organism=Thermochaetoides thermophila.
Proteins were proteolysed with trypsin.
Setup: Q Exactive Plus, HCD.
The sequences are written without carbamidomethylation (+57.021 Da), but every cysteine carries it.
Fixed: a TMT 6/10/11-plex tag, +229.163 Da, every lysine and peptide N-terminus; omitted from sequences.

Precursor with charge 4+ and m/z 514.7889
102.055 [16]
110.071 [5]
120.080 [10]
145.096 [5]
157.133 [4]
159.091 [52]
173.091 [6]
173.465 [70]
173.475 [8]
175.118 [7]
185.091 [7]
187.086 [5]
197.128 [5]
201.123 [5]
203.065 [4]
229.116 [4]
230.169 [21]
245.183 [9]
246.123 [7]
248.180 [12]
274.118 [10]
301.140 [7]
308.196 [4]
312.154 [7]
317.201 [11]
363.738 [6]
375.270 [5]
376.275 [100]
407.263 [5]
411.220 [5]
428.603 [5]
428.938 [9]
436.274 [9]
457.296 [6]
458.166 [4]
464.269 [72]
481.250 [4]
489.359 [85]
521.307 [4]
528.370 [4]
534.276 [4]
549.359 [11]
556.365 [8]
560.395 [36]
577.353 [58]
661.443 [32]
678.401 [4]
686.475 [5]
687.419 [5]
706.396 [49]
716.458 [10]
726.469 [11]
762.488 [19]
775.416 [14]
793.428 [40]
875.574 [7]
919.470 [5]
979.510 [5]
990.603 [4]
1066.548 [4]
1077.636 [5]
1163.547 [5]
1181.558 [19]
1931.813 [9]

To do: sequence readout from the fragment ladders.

Precursor at m/z 514.7889 and 4+, hence neutral mass 2055.126 Da.

We read the y series from the C-terminus, starting from water plus a proton (19.018):
y1 376.275: +357.257 = K(+229.16)
y2 489.359: +113.084 = L/I
y3 560.395: +71.036 = A
y4 661.443: +101.048 = T
y5 762.488: +101.045 = T
y6 875.574: +113.086 = L/I
y7 990.603: +115.029 = D
y8 1077.636: +87.033 = S
The gap from the last y ion to the whole peptide (MH+) is 978.50, which corresponds to a gap of unknown composition

The b series goes from the N-terminus, and its starting value is a proton (1.007):
b1 317.201: +316.194 = S with the terminal +229.16
b2 464.269: +147.068 = F
b3 577.353: +113.084 = L/I
b4 706.396: +129.043 = E
b5 793.428: +87.032 = S
b6 979.510: +186.082 = W
b7 1066.548: +87.038 = S
b8 1181.558: +115.010 = D

The matched peptide is SFIESWSDLTTALK, calculated mass 2055.129 Da. The mass differences alone cannot distinguish L from I.

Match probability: 0.99
Peak identities:
- 376.275: y1
- 489.359: y2
- 464.269: b2
- 577.353: b3
- 159.091: immonium W
- 706.396: b4
- 793.428: b5
- 560.395: y3
- 661.443: y4
- 230.169: tag ion
- 762.488: y5
- 1181.558: b8
- 102.055: immonium E
- 775.416: b5-H2O
- 317.201: b1
- 549.359: a3
- 120.080: immonium F
- 274.118: int SW
- 245.183: y2++
- 436.274: a2
- 246.123: int SW-CO
- 875.574: y6
- 173.091: int TA
- 979.510: b6
- 201.123: int DL-CO
- 1077.636: y8
- 145.096: int TA-CO
- 1163.547: b8-H2O
- 990.603: y7
- 678.401: a4
- 1066.548: b7
- 203.065: int SD
- 229.116: int DL